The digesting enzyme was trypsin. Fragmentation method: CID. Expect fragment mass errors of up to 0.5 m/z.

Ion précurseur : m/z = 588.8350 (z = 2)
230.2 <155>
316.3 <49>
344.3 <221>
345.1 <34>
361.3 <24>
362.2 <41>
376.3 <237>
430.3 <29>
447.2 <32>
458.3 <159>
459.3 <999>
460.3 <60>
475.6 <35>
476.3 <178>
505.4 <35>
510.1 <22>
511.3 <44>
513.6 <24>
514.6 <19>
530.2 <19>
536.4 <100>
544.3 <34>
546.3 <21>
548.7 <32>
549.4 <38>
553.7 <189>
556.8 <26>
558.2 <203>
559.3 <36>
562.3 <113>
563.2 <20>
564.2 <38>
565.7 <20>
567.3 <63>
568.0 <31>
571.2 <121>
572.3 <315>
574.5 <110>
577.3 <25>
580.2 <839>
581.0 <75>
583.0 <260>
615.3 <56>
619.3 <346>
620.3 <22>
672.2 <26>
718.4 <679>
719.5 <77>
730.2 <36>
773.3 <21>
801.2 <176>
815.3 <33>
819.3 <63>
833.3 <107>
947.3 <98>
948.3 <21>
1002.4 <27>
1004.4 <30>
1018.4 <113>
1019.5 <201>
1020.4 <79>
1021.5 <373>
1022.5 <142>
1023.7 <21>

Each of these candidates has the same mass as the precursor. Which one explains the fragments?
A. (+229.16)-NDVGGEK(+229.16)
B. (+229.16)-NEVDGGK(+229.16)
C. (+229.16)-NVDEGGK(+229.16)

Answer A: (+229.16)-NDVGGEK(+229.16).

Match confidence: very strong, 99%
Ion assignments: y1 at 376.3, y2 at 505.4, y3 at 562.3, y4 at 619.3, y5 at 718.4, y6 at 833.3, b1 at 344.3, b2 at 459.3, b3 at 558.2, b4 at 615.3, b5 at 672.2, b6 at 801.2, y3-H2O at 544.3, a1 at 316.3, a3 at 530.2, precursor-H2O(2+) at 580.2, b2 13C at 460.3, b3 13C at 559.3, y3 13C at 563.2, y4 13C at 620.3, y5 13C at 719.5